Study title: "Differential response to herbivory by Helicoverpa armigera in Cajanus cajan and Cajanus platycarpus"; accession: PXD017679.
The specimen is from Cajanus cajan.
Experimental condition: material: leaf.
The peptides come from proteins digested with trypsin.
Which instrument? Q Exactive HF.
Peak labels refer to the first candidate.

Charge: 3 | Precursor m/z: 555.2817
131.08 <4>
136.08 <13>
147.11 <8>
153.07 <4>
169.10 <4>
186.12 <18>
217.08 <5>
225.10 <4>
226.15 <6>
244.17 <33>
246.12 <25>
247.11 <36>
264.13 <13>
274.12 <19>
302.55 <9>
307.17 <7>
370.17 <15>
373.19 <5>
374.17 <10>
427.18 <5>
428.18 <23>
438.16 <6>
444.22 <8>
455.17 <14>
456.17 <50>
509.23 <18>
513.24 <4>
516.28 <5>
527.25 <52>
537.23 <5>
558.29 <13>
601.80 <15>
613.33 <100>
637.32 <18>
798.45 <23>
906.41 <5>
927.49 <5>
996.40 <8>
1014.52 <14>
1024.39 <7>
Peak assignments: 613.33 is y6+; 244.17 is y2+; 798.45 is y8+; 274.12 is b2-H2O+; 186.12 is int GK; 637.32 is y13++; 370.17 is int PASN; 601.80 is y12++; 1014.52 is y10+; 136.08 is Y immonium; 558.29 is y11++; 264.13 is a2+; 374.17 is b3-NH3+; 147.11 is y1+; 444.22 is b4-H2O+; 307.17 is y6++; 226.15 is y2-H2O+; 516.28 is y5+; 927.49 is y9+; 217.08 is int SE; 373.19 is b3-H2O+; 169.10 is int PA
Assignment: QYVASTSEGKPASNPK
Est. probability: 0.99
Close rivals: nothing close
Formula: C71H114N20O26
From protein: Acyl-CoA dehydrogenase family member 10 (KK1_001434, A0A151SKA5)
Protein positions: 189-204
Protein's organism: Cajanus cajan
Measured neutral mass: 1662.823 Da
Order not fixed by the main ion series: Q1-V3, G9-K10, A12-N14